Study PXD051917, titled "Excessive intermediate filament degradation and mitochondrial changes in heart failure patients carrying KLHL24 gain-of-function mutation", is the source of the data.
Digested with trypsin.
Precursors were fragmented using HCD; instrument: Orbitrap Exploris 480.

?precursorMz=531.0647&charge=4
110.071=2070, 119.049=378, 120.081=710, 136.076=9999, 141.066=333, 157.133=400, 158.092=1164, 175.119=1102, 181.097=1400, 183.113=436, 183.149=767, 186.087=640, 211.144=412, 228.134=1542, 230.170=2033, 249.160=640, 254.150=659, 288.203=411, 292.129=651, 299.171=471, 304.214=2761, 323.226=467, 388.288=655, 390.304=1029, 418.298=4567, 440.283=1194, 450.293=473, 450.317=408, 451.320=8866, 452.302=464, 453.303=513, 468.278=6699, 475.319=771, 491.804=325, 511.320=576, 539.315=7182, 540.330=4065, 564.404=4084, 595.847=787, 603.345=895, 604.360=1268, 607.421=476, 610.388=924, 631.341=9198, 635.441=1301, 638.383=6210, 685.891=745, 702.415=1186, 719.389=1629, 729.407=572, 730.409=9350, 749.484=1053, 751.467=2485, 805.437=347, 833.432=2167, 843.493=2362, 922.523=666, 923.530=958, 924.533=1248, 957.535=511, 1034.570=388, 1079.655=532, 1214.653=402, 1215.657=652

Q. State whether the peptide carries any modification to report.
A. Yes, list a TMTpro tag on the N-terminus and a TMTpro tag on K11.

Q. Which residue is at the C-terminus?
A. Arginine, symbol R.

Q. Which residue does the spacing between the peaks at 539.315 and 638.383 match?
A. With a residue mass of 99.068, valine (V) matches the gap of 99.068.

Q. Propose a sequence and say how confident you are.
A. (tmtpro)-YAVLYQPLFDK(tmtpro)R
Certainty: confident, 99%

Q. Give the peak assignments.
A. 175.119 [y1+], 607.421 [y2+], 304.214 [y2++], 491.804 [y5++], 1079.655 [y6+], 540.330 [y6++], 604.360 [y7++], 685.891 [y8++], 468.278 [b1+], 539.315 [b2+], 638.383 [b3+], 751.467 [b4+], 158.092 [y1-NH3+], 595.847 [y7-NH3++], 440.283 [a1+], 511.320 [a2+], 610.388 [a3+], 183.149 [internal PL-CO], 211.144 [internal PL], 292.129 [internal YQ], 120.081 [F immonium], 136.076 [Y immonium]

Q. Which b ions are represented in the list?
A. b1, b2, b3 and b4.

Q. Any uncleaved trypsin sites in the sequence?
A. Number missed: 1, directly after K11.